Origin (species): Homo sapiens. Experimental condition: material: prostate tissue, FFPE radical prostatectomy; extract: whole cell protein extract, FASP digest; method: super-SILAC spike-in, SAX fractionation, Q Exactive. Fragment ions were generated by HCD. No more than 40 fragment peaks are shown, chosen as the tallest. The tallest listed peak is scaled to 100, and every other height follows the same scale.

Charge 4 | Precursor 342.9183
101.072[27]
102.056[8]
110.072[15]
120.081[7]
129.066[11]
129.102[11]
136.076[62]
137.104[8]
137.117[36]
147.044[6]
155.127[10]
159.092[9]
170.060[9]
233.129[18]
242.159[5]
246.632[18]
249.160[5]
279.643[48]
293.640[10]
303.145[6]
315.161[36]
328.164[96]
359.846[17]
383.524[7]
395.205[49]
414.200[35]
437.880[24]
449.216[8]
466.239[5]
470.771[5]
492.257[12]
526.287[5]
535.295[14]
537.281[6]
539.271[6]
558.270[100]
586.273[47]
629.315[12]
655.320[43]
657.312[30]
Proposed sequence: GAYREHPYGRY, probability 99%
Modifications: none
Chemical formula: C62H85N19O17
Matched intensity: 62%
Bonds covered: 6 of 10
From protein: KH domain-containing, RNA-binding, signal transduction-associated protein 1 (KHDRBS1, Q07666)
Position in protein: 433-443
Species: Homo sapiens
Measured neutral mass: 1367.644 Da
Order not shown by the fragments: R4-H6, G9-Y11
Assigned peaks:
101.072[27] a2+
102.056[8] E immonium
110.072[15] H immonium
120.081[7] unknown
129.066[11] b2+
129.102[11] unknown
136.076[62] Y immonium
137.104[8] unknown
137.117[36] unknown
147.044[6] unknown
155.127[10] unknown
159.092[9] unknown
170.060[9] unknown
233.129[18] unknown
242.159[5] unknown
246.632[18] unknown
249.160[5] unknown
279.643[48] unknown
293.640[10] unknown
303.145[6] unknown
315.161[36] unknown
328.164[96] y5++
359.846[17] y8+++
383.524[7] unknown
395.205[49] y3+
414.200[35] y9+++
437.880[24] y10+++
449.216[8] int YRE
466.239[5] unknown
470.771[5] unknown
492.257[12] unknown
526.287[5] unknown
535.295[14] unknown
537.281[6] unknown
539.271[6] y8++
558.270[100] y4+
586.273[47] int YREH
629.315[12] unknown
655.320[43] y5+
657.312[30] unknown